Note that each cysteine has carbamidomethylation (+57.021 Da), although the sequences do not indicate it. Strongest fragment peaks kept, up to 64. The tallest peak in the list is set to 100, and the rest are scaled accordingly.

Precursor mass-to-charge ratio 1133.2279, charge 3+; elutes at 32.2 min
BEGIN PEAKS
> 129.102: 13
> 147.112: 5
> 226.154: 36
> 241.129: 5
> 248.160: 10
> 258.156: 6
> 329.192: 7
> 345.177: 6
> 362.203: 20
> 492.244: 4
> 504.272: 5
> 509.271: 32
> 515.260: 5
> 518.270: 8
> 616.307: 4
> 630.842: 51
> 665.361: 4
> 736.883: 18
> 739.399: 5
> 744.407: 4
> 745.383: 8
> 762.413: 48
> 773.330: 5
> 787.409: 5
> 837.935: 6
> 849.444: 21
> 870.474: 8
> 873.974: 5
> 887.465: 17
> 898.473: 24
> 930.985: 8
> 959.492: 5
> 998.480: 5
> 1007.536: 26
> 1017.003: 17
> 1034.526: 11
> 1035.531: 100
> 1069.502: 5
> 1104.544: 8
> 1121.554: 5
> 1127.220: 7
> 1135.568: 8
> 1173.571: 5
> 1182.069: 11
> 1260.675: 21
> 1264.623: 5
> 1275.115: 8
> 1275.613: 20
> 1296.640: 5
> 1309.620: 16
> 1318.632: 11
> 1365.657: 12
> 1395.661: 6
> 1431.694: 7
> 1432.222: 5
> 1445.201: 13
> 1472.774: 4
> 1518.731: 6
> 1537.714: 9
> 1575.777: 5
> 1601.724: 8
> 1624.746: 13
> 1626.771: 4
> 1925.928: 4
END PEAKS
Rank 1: TRAPGLSSQHPKPDTTVSGDTETGQSPGVFNTK
Confidence: confident
Not ruled out: none close
PTMs: none
Formula: C143H229N43O53
Calculated monoisotopic mass: 3396.6546 Da
Precursor error: +2.1 ppm
Share of listed intensity explained: 91%
Bonds covered: 23 of 32
Source protein: EMILIN-2 (EMILIN2, Q9BXX0)
Measured neutral mass: 3396.662 Da
Residues the ladder does not order: T1-R2, P4-Q9, P11-K12, P13-D14, G24-Q25
Marked peaks: 1035.531 = b10, 630.842 = b12++, 762.413 = y7, 226.154 = int. PK, 509.271 = y4, 1007.536 = a10, 898.473 = b9, 1260.675 = b12, 849.444 = y8, 1275.613 = b25++ isotope, 362.203 = y3, 736.883 = b14++, 1017.003 = b20++, 887.465 = b17++, 1309.620 = b26-H2O++, 1445.201 = b29++, 1624.746 = y16, 129.102 = y1-H2O, 1365.657 = y13, 1182.069 = y23++, 1034.526 = y10, 1318.632 = b26++, 248.160 = y2, 1537.714 = y15, 745.383 = y7-NH3, 930.985 = b18++, 518.270 = b10++, 1135.568 = y11, 1275.115 = b25++, 870.474 = a9, 329.192 = b3, 1127.220 = precursor-H2O+++, 258.156 = b2, 1395.661 = b28++, 1518.731 = b30++, 345.177 = y3-NH3, 837.935 = b16++, 787.409 = b15++, 241.129 = b2-NH3, 515.260 = int. PGVFN, 1173.571 = b23-H2O++, 147.112 = y1, 959.492 = b19++, 1264.623 = y12, 1069.502 = y21++, 665.361 = y6, 616.307 = int. PGVFNT, 1925.928 = y19, 744.407 = y7-H2O, 1472.774 = b14, 492.244 = y4-NH3

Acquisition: Taxonomy: Homo sapiens. Recorded for this sample: clinical group: histologically normal; time: fetal; material: heart; extract: basic reversed-phase peptide fractionation; method: basic reversed-phase fractionation, LTQ Orbitrap Elite; fraction: 23. Protease: trypsin. Fragmentation = HCD.